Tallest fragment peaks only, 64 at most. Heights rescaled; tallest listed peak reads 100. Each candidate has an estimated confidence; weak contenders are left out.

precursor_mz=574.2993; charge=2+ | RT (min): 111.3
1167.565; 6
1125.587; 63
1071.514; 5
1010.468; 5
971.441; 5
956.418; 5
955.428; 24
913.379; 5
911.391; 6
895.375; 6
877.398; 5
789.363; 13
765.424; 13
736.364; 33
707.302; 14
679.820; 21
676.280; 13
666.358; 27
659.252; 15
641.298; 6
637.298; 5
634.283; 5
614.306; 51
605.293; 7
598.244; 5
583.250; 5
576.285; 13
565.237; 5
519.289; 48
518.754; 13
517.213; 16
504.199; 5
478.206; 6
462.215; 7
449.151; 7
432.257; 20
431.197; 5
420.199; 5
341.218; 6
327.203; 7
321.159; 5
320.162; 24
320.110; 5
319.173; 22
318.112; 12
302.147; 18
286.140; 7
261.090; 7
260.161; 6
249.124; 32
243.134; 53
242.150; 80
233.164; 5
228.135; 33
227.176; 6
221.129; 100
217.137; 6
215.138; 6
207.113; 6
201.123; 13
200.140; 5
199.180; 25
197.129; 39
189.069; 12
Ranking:
  MGMELNLVQL - 90%
PTMs: none
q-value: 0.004
Neutral mass: 1146.584 Da
Order not fixed by the main ion series: M1-G2, L5-N6, Q9-L10
Assigned peaks: 189.07 b2 | 242.15 y2-18 | 243.13 y2-17 | 260.16 y2 | 320.11 b3 | 341.22 y3-18 | 449.15 b4 | 659.25 b6-17 | 676.28 b6 | 789.36 b7

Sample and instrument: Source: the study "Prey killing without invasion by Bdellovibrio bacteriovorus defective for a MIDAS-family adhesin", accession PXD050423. Sample details: organism: Escherichia coli prey with Bdellovibrio bacteriovorus predator; strain: B. bacteriovorus HD100 Δbd0875 on E. coli S17-1; material: empty bdelloplasts enriched by Percoll gradient; genotype: predator deletion of bd0875 (MIDAS adhesin). Digestion protease: trypsin. Instrument: Q Exactive, HCD.